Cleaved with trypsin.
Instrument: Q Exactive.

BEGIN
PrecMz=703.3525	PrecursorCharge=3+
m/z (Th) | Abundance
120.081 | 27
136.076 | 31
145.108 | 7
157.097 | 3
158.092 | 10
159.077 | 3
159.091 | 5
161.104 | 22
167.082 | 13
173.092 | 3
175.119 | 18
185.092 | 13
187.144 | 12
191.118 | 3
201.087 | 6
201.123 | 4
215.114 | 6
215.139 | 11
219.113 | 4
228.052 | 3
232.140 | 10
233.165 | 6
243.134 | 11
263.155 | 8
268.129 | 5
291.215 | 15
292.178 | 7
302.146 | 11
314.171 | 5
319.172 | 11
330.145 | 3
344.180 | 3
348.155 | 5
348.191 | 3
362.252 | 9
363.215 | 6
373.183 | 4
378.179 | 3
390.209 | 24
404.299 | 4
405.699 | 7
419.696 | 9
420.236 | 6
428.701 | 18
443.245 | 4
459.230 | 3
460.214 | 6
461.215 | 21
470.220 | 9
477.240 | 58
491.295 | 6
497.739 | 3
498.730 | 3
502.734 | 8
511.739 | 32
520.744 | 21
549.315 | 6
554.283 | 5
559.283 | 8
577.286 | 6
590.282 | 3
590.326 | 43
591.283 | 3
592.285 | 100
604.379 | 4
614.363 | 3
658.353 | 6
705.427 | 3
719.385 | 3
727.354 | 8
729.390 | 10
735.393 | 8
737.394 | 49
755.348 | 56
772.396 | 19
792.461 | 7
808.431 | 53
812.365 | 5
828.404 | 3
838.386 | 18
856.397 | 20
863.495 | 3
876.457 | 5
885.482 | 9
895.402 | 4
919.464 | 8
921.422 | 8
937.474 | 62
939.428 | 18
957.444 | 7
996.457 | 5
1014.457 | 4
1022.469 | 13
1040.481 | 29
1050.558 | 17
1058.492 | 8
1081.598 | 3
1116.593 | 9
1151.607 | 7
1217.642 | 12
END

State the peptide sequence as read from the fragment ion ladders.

The precursor sits at m/z 703.3525 with charge 3+, so the neutral mass is 2107.036 Da.

For the y series, read from the C-terminus and start from water plus a proton (19.018):
y1 175.119: +156.101 = R
y2 232.140: +57.021 = G
y3 319.172: +87.032 = S
y4 390.209: +71.037 = A
y5 477.240: +87.031 = S
y6 590.326: +113.086 = L/I
y7 737.394: +147.068 = F
y8 808.431: +71.037 = A
y9 937.474: +129.043 = E
y10 1050.558: +113.084 = L/I
y11 1151.607: +101.049 = T
Interval from the last y ion to the full peptide (MH+): 956.44 = an open gap

We read the b series from the N-terminus, starting from a proton (1.007):
b1 292.178: +291.171 = F with the terminal +144.10
b2 363.215: +71.037 = A
b3 420.236: +57.021 = G
b5 592.285: +172.049 = perhaps D + G (order unknown)
b6 755.348: +163.063 = Y
b7 856.397: +101.049 = T
b8 957.444: +101.047 = T
b9 1058.492: +101.048 = T

These singly charged ions give only part of the sequence: [+144.1021]-FAG[gap 172.049]YTTTLEAFLSASGR. Read L as L or I.

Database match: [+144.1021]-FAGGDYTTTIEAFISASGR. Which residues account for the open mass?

GD weighs 172.048, for the gap of 172.049.
The peptide's calculated mass is 2107.034 Da.

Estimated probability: 99%
Assigned peaks:
175.12	y1
232.14	y2
319.17	y3
390.21	y4
477.24	y5
590.33	y6
737.39	y7
808.43	y8
937.47	y9
1050.56	y10
1151.61	y11
292.18	b1
363.22	b2
420.24	b3
592.29	b5
755.35	b6
856.40	b7
957.44	b8
1058.49	b9
158.09	y1-NH3
215.11	y2-NH3
302.15	y3-NH3
373.18	y4-NH3
459.23	y5-H2O
460.21	y5-NH3
719.39	y7-H2O
919.46	y9-H2O
838.39	b7-H2O
939.43	b8-H2O
1040.48	b9-H2O
727.35	a6
828.40	a7
159.08	internal-SA
173.09	internal-EA-CO
187.14	internal-TI-CO
191.12	internal-AF-CO
201.09	internal-EA
201.12	internal-IS
215.14	internal-TI
219.11	internal-AF
243.13	internal-IE
314.17	internal-IEA
330.15	internal-EAF-H2O
344.18	internal-TIE
348.16	internal-EAF
348.19	internal-FIS
120.08	imm(F)
136.08	imm(Y)
145.11	tag ion